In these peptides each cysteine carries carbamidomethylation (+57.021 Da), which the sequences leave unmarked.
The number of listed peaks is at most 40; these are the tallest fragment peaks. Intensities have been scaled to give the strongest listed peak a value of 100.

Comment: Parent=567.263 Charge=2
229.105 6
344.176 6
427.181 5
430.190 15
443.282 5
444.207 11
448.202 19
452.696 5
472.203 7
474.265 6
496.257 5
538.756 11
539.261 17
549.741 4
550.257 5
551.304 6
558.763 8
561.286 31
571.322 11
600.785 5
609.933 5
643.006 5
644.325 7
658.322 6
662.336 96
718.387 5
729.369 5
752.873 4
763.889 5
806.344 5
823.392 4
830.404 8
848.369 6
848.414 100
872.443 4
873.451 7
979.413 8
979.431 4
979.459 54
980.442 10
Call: GPMWTIEGDK, high, 99%
Modified residues: none
Cleavages seen: 6 of 9
Protein match: Small ribosomal subunit protein eS31 (rps27ae, A0ABY6HR28)
Protein positions: 25-34
Taxon: Candidatus Lokiarchaeum
Peak labels: 448.202 -> y4, 561.286 -> y5, 662.336 -> y6, 848.414 -> y7, 979.459 -> y8, 538.756 -> y9^2+, 472.203 -> b4, 430.190 -> y4-H2O, 644.325 -> y6-H2O, 830.404 -> y7-H2O, 444.207 -> a4, 558.763 -> precursor-NH3^2+

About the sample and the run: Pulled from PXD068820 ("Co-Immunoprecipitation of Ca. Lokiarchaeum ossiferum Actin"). Organism(s): Candidatus Lokiarchaeum ossiferum. The study asks which proteins interact with the archaeal actin homologue (Lokiactin) in the Asgard archaeon Candidatus Lokiarchaeum ossiferum, as part of work on actin-dependent protrusion dynamics and crawling motility. Formaldehyde-crosslinked enrichment cultures were lysed, and Lokiactin complexes were immunoprecipitated with an anti-Lokiactin antibody, with IgG beads as the negative control, in replicate pull-downs. Conditions of this sample: material: formaldehyde-crosslinked cell lysate; treatment: anti-Lokiactin antibody pull-down; extract: immunoprecipitation, on-bead digest. For digestion, trypsin was used. Mass spectrometer: timsTOF HT.